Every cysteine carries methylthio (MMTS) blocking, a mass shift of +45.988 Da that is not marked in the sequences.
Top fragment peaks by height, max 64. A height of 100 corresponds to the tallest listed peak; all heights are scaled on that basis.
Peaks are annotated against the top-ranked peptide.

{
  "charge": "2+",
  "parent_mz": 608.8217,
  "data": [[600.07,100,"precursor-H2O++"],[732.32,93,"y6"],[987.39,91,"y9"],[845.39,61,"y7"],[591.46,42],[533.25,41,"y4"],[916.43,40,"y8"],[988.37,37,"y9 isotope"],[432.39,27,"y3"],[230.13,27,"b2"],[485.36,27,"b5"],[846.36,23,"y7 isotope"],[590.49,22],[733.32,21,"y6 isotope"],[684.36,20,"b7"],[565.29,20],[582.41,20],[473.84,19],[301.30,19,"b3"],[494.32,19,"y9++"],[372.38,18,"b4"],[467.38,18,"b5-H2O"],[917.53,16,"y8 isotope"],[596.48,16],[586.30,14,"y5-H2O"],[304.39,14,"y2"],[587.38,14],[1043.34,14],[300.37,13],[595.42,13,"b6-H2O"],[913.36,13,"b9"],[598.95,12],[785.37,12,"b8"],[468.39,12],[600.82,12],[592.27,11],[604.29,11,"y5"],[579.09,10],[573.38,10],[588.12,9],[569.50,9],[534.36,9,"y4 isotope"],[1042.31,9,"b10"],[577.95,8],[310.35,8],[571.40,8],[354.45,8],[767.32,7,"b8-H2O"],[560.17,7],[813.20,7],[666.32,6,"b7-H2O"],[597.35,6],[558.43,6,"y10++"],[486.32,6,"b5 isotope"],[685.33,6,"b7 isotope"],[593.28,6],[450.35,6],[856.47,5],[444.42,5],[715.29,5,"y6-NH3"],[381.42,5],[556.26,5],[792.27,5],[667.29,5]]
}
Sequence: TQAALQATQER
Certainty: 90%
Alternatives: none found
Mods: none
Chemical formula: C49H85N17O19
Theoretical neutral mass: 1215.6208 Da
Mass error: +6.6 ppm
Protein match: Uncharacterized protein (BEMITA_LOCUS10834, A0A9P0AFZ0)
Protein positions: 260-270

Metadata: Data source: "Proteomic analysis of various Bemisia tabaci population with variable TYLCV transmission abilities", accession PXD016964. The biological source of the sample is Bemisia tabaci. Recorded for this sample: material: whole adult insects; medium: cotton seedlings. Cleaved with trypsin. The mass spectrometer used for acquisition was LTQ Orbitrap Velos. Low-resolution MS/MS; allow 0.5 m/z on fragment masses.